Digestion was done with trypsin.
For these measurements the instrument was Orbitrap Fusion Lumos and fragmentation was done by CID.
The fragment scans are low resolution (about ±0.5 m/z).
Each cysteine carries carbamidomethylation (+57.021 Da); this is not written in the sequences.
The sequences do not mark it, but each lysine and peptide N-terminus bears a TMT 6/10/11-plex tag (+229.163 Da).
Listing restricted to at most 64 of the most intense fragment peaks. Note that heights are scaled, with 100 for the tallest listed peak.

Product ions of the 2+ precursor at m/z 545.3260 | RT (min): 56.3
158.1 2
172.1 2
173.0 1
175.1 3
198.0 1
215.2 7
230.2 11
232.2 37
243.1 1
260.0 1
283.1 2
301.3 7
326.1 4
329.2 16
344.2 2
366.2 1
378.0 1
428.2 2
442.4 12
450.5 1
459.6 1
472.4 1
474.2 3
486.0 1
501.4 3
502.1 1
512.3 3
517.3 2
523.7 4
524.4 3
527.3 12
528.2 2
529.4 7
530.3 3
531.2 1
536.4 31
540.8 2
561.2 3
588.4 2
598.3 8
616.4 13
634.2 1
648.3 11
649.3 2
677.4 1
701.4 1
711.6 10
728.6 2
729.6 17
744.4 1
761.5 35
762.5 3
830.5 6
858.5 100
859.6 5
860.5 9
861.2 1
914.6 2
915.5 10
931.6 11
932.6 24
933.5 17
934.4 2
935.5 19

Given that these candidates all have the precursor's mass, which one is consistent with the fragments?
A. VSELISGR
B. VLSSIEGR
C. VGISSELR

Answer: B

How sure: 0.99
Matched peaks:
ion	m/z
y1-NH3	158.1
y1	175.1
y2-NH3	215.2
y2	232.2
a1	301.3
b1	329.2
y3-NH3	344.2
b2	442.4
y4	474.2
a3	501.4
b3	529.4
b3 13C	530.3
p-H2O++	536.4
y5	561.2
b4-H2O	598.3
b4	616.4
y6	648.3
y6 13C	649.3
b5-H2O	711.6
b5	729.6
y7	761.5
y7 13C	762.5
a6	830.5
b6	858.5
b6 13C	859.6
b7	915.5